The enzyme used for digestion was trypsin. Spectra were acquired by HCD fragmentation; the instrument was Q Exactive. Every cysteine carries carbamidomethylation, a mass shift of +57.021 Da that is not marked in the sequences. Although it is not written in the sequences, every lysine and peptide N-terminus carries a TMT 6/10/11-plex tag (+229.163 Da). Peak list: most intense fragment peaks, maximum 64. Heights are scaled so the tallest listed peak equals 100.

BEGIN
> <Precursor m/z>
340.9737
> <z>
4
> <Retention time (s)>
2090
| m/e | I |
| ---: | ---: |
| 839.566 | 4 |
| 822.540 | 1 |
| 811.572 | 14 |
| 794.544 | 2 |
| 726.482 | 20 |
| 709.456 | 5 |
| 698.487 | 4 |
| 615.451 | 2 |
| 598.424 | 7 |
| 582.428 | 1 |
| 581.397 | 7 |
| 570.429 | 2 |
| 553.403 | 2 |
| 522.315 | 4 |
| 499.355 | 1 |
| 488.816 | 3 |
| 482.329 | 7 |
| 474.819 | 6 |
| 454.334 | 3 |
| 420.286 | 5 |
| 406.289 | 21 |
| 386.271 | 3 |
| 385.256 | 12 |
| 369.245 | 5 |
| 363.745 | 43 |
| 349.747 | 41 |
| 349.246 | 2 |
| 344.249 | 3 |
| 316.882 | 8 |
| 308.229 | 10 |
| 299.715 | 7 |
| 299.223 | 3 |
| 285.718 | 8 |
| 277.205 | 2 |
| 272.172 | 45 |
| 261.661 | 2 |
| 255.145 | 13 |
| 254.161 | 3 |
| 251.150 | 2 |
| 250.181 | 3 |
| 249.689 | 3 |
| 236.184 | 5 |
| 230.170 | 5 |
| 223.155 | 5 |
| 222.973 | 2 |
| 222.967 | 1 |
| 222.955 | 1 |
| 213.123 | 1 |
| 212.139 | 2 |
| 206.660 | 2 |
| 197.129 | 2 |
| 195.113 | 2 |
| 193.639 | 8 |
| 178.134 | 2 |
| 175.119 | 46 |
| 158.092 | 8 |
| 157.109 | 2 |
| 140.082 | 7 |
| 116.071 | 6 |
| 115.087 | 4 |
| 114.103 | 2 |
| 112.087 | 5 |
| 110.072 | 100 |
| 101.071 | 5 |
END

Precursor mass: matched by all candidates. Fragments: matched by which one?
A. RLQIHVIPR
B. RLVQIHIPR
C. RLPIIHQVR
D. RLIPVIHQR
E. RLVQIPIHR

B
Looking at matched b and y ions, we get 8 for A, 16 for B, 5 for C, 5 for D and 13 for E.

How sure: 99%
Annotation: 175.119 = y1, 272.172 = y2, 385.256 = y3, 522.315 = y4, 261.661 = y4 2+, 386.271 = b1, 193.639 = b1 2+, 499.355 = b2, 250.181 = b2 2+, 598.424 = b3, 299.715 = b3 2+, 726.482 = b4, 363.745 = b4 2+, 839.566 = b5, 420.286 = b5 2+, 488.816 = b6 2+, 157.109 = y1-H2O, 158.092 = y1-NH3, 254.161 = y2-H2O, 255.145 = y2-NH3, 482.329 = b2-NH3, 581.397 = b3-NH3, 709.456 = b4-NH3, 822.540 = b5-NH3, 570.429 = a3, 698.487 = a4, 811.572 = a5, 223.155 = internal IH-CO, 251.150 = internal IH, 101.071 = Q immonium, 110.072 = H immonium, 112.087 = R-NH3 immonium, 230.170 = intact tag